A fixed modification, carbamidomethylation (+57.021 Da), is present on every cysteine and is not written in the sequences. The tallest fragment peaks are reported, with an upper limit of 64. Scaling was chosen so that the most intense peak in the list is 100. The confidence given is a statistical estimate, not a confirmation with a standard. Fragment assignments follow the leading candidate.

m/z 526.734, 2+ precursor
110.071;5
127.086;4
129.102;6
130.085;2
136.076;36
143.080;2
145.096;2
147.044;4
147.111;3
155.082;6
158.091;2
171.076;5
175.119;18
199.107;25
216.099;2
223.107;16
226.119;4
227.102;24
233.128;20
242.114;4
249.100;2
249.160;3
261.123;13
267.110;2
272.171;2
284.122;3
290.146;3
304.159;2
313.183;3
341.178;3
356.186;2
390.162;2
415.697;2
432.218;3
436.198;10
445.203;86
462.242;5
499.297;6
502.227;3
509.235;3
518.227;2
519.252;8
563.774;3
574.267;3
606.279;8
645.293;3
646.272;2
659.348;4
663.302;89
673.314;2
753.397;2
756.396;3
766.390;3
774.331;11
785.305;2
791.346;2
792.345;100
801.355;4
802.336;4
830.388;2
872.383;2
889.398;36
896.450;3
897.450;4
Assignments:
175.119,y1 +R
304.159,y2 +E
432.218,y3 +Q
519.252,y4 +S
606.279,y5 +S
663.302,y6 +G
792.345,y7 +E
889.398,y8 +P
445.203,y8 2+
261.123,b2 +YP
390.162,b3 +E
158.091,y1-NH3
502.227,y4-NH3
645.293,y6-H2O
646.272,y6-NH3
774.331,y7-H2O
436.198,y8-H2O 2+
233.128,a2
518.227,precursor-NH3 2+
199.107,int(PE-CO)
216.099,int(SQ)
227.102,int(PE)
284.122,int(PEG)
136.076,imm(Y)
Sequences that fit:
  YPEGSSQER 0.99
Monoisotopic mass: 1051.4571 Da
Matched intensity: 78%
Bonds covered: 8 of 8
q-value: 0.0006
Protein match: Protein-glutamine gamma-glutamyltransferase E (TGM3, A6QP57)
Protein's organism: Bos taurus
Order not fixed by the main ion series: none

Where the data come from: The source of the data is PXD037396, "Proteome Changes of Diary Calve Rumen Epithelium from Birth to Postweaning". Taxon: Bos taurus. Sample conditions: strain: Holstein; material: rumen epithelium. Enzyme: trypsin. Data were collected with HCD fragmentation on Q Exactive HF.